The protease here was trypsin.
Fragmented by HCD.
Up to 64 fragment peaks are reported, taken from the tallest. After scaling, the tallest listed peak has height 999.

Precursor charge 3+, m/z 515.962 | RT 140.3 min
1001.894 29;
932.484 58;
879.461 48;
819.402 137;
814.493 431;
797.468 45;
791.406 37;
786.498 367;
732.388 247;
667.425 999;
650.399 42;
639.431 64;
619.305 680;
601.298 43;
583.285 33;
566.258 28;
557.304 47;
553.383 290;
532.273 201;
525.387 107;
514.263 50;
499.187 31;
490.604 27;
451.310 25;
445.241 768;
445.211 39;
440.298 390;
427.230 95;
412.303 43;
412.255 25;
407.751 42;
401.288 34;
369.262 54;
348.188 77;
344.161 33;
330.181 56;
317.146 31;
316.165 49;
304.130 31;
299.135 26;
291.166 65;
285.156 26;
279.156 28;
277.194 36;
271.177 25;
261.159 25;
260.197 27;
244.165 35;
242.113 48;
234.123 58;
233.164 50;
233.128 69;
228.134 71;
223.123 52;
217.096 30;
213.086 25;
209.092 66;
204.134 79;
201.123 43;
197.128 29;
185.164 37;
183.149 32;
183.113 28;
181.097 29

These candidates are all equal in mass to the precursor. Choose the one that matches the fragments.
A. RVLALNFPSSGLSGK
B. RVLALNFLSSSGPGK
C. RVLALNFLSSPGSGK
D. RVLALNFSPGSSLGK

RVLALNFLSSPGSGK, candidate C. Ion matches (b and y): 11 for A, 14 for B, 16 for C and 10 for D.

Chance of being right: 99%
Assigned peaks: b6 667.425 | y5 445.241 | y7 619.305 | b7 814.493 | b4 440.298 | a7 786.498 | b5 553.383 | y8 732.388 | y6 532.273 | a5 525.387 | y5-H2O 427.230 | y2 204.134 | y4 348.188 | LN internal 228.134 | y3 291.166 | a6 639.431 | y4-H2O 330.181 | b3 369.262 | y5^2 223.123 | y6-H2O 514.263 | FL-CO internal 233.164 | y9 879.461 | SPG internal 242.113 | b7-NH3 797.468 | a4 412.303 | y7-H2O 601.298 | LS internal 201.123 | b6-NH3 650.399 | b7^2 407.751 | b5^2 277.194 | LS-H2O internal 183.113 | PGSG internal 299.135 | LALN internal 412.255 | FL internal 261.159